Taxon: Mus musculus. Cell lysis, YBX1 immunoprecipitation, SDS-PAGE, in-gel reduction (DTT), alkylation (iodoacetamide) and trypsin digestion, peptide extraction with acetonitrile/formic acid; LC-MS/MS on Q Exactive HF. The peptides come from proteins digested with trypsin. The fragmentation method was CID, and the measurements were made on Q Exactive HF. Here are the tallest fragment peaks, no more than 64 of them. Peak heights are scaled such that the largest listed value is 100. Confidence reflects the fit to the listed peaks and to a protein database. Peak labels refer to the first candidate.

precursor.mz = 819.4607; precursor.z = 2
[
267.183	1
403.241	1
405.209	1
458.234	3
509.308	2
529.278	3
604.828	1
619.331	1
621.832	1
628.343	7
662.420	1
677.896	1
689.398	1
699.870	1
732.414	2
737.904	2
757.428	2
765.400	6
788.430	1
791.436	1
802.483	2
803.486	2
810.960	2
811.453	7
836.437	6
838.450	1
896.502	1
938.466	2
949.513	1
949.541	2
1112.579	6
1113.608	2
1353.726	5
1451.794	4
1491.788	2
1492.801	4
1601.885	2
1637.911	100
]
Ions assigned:
267.183  b2-H2O
458.234  y4
509.308  b4-NH3
529.278  y5
628.343  y6
689.398  b5
737.904  b13-NH3^2
765.400  y7
802.483  b6
810.960  p-NH3^2
836.437  y8
949.513  y9
1112.579  y10
1353.726  y12
1491.788  b13
1492.801  b13+i
1637.911  p
Sequence: [Carbamidomethyl]-KVIQYLAHVASSHK
Confidence in the match: low
Alternative assignments: K[Carbamidomethyl]VIQYLAHVASSHK [very low]
The peaks do not settle the modification site.
Measured neutral mass: 1636.907 Da